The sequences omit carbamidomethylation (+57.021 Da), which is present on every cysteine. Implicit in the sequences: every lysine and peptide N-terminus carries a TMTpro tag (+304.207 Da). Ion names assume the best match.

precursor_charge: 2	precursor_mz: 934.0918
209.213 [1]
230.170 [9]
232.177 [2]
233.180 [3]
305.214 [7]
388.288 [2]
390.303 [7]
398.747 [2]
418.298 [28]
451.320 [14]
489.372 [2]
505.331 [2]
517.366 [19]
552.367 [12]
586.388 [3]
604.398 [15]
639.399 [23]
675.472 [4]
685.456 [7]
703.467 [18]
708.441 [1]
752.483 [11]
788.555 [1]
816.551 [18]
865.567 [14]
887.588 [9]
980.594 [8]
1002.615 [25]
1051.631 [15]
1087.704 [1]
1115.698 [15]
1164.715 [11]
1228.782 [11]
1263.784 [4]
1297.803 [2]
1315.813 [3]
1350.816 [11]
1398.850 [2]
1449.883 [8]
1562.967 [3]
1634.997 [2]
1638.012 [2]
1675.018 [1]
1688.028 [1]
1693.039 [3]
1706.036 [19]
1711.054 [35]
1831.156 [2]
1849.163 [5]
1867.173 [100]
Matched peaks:
305.214 tag ion
390.303 a1
418.298 b1
451.320 y1
489.372 a2
517.366 b2
552.367 y2
586.388 b3-H2O
604.398 b3
639.399 y3
675.472 a4
685.456 b4-H2O
703.467 b4
752.483 y4
788.555 a5
816.551 b5
865.567 y5
887.588 b6
980.594 y6
1002.615 b7
1051.631 y7
1087.704 a8
1115.698 b8
1164.715 y8
1228.782 b9
1263.784 y9
1297.803 b10-H2O
1315.813 b10
1350.816 y10
1398.850 b11-H2O
1449.883 y11
1867.173 prec
Shortlist:
* LVSVIADLLSTK: 0.99
Modified residues: only the fixed ones
Mass error: +0.2 ppm
Bond coverage: 11 of 11
From protein: Unconventional myosin-Id (MYO1D, A0A9F2QXW4)
Location: 296-307
Precursor neutral mass: 1866.169 Da
Stretches of unproven order: none

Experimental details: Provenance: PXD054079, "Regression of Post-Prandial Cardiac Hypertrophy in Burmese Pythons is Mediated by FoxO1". Species sampled: Python bivittatus. Sample details: material: heart ventricle tissue; mixed: pooled feeding timepoints (TMT multiplex). Protein cleavage by trypsin. Measurements were performed with Q Exactive HF-X as the instrument. Fragment m/z values are singly charged equivalents where a charge could be assigned, and as recorded otherwise.